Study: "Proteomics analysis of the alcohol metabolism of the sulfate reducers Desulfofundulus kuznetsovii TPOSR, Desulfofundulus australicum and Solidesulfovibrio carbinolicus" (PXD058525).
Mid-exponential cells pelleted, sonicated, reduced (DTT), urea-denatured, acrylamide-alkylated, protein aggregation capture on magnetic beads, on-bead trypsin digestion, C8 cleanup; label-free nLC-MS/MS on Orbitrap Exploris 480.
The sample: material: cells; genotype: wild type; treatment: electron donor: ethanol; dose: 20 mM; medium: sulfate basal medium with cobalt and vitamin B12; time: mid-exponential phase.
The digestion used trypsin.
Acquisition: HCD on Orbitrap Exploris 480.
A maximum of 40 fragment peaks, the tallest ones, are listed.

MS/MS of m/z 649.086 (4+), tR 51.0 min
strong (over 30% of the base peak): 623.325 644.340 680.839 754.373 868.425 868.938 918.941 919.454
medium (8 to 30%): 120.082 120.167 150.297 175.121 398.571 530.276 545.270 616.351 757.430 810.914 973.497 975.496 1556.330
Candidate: RSAETVLTDLFDWVRDNEASLR
Assignment confidence: highly likely, 90%
Alternatives: none found
Modifications: none; Molecular formula: C112H177N33O38; Calculated monoisotopic mass: 2592.2932 Da; Explained intensity: 65%; Backbone bonds with an ion: 9 of 21; Protein match: 3-beta hydroxysteroid dehydrogenase (C3Y92_03595, A0A4P6HIW9)
Interpreted peaks: y1 = 175.121, y10^2 = 623.325, y11^2 = 680.839, y12^2 = 754.373, y13^2 = 810.914, y14^2 = 868.425, y16^2 = 975.496, b5 = 545.270, b6 = 644.340, b7 = 757.430, b9 = 973.497, immonium F = 120.082